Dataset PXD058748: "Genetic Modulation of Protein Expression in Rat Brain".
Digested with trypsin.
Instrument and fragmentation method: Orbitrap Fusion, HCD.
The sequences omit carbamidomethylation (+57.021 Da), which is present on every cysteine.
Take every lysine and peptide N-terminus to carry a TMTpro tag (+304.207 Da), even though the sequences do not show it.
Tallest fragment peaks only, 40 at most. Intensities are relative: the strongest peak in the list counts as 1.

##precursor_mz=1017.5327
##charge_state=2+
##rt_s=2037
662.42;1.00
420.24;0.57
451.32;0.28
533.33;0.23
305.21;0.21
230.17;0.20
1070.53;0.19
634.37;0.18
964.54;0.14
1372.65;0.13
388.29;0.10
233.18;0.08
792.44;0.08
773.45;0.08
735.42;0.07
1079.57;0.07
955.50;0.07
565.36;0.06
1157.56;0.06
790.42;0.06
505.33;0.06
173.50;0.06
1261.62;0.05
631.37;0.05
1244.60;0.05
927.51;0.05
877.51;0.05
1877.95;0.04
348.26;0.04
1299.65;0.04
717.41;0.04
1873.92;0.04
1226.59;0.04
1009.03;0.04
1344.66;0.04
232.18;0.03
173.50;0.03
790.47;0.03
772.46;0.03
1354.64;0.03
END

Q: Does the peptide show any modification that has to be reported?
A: Nope.

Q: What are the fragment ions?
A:
305.21  tag ion
420.24  b1
451.32  y1
505.33  a2
533.33  b2
565.36  y2
634.37  b3
662.42  y3
717.41  b4-18
735.42  b4
772.46  y4-18
773.45  y4-17
790.47  y4
792.44  b5
877.51  y5
927.51  a6
955.50  b6
964.54  y6
1009.03  p-17(2+)
1070.53  b7
1079.57  y7
1157.56  b8
1226.59  b9-18
1244.60  b9
1299.65  y9
1344.66  a10
1354.64  b10-18
1372.65  b10

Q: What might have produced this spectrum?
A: DITTGYDSSQPNK (high, 99%)

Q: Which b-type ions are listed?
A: b1, b2, b3, b4, b5, b6, b7, b8, b9 and b10.

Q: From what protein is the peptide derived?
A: RCG40012, isoform CRA_a (Pgm2l1, A6I6M0), residues 529 to 541 (shared; other genes: 1).